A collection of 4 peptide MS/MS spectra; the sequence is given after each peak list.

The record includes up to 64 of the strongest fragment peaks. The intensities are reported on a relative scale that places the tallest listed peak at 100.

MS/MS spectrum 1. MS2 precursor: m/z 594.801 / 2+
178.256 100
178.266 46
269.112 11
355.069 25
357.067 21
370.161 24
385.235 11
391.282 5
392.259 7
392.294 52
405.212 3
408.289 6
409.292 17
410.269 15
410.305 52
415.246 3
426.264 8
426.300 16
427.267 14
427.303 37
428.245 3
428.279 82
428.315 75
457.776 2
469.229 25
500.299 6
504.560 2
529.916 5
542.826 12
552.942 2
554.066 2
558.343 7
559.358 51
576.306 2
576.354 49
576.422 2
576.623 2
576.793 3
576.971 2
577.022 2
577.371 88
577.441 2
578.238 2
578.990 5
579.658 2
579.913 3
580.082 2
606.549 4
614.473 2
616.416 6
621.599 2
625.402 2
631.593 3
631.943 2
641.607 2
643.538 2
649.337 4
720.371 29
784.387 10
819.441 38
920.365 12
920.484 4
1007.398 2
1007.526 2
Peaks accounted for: y2+ (269.112), y3+ (370.161), y4+ (469.229), y7+ (784.387), b3+ (405.212), b5+ (649.337), b6+ (720.371), b7+ (819.441), b8+ (920.484), b9+ (1007.526)
What it could be:
#1 LQYPFAVTSY | high, 90%
Modifications: none; Chemical formula: C58H81N11O16; Matched intensity: 14%; Precursor neutral mass: 1187.587 Da

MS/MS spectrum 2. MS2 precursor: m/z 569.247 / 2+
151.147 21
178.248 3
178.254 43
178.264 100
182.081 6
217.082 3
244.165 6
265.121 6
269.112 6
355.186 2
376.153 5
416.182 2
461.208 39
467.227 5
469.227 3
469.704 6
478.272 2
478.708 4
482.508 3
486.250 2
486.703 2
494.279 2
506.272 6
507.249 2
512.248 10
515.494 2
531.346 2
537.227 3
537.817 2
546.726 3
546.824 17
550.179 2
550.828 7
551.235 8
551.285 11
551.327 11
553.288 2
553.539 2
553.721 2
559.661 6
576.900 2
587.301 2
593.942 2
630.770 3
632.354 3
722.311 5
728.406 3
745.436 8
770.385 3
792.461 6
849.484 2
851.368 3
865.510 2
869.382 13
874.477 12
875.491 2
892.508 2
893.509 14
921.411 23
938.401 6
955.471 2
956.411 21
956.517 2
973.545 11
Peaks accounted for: y1+ (182.081), y2+ (269.112), y3+ (416.182), y8+ (921.411), y8++ (461.208), b2+ (217.082), b7+ (722.311), b8+ (869.382), b9+ (956.411), b9++ (478.708), b8-H2O+ (851.368), b9-H2O+ (938.401), b9-H2O++ (469.704)
What it could be:
#1 DTPGHVDFSY | high, 90%
Modifications: none; Chemical formula: C51H68N12O18; Matched intensity: 26%; Precursor neutral mass: 1136.479 Da

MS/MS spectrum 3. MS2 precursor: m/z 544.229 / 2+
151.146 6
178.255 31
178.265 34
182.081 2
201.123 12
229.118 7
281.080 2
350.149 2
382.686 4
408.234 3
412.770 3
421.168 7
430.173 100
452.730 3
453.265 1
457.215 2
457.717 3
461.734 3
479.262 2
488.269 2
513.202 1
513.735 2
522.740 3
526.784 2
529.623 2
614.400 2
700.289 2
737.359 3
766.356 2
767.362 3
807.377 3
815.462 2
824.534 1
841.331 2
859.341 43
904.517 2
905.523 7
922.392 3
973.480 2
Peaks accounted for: y2+ (281.080), y7+ (859.341), y7++ (430.173), b2+ (229.118), b7+ (807.377), y7-H2O+ (841.331), y7-H2O++ (421.168), a2+ (201.123)
What it could be:
#1 DIPAHWSDM(ox) | high, 90%
Modifications: oxidation on M9; Chemical formula: C47H66N12O16S; Matched intensity: 55%; Precursor neutral mass: 1086.443 Da

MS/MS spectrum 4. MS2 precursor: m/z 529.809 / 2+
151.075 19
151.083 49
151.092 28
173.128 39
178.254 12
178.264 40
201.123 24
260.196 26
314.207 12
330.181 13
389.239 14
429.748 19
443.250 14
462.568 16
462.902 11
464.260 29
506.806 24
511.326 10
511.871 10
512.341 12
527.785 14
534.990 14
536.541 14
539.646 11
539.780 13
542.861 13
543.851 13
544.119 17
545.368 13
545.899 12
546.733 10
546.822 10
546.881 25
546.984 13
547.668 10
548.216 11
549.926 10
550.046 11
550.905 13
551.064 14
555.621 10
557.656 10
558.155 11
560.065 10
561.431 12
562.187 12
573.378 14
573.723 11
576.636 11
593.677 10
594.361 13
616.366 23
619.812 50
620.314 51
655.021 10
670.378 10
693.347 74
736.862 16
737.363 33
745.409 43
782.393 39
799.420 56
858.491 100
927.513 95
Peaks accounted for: y2+ (260.196), y3+ (389.239), y5+ (616.366), y6+ (745.409), y7+ (858.491), y7++ (429.748), b2+ (201.123), b3+ (314.207), b4+ (443.250), b6+ (670.378), b7+ (799.420), b8+ (927.513), b8++ (464.260), b7-NH3+ (782.393), a2+ (173.128)
What it could be:
#1 SLLENLEKI | high, 85%
#2 something else | very low, 15%
Modifications: none; Chemical formula: C47H83N11O16; Matched intensity: 39%; Precursor neutral mass: 1057.603 Da

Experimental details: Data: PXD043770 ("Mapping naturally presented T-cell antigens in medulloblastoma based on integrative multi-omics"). The analysed material came from Homo sapiens. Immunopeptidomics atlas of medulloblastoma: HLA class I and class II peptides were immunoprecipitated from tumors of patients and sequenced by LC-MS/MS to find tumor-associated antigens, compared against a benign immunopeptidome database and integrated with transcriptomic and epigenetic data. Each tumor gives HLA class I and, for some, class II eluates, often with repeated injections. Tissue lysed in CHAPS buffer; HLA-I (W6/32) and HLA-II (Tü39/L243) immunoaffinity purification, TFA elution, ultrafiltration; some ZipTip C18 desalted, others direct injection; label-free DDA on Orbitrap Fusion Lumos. No protease was used to prepare these peptides. Instrument: Orbitrap Fusion Lumos; fragmentation: CID.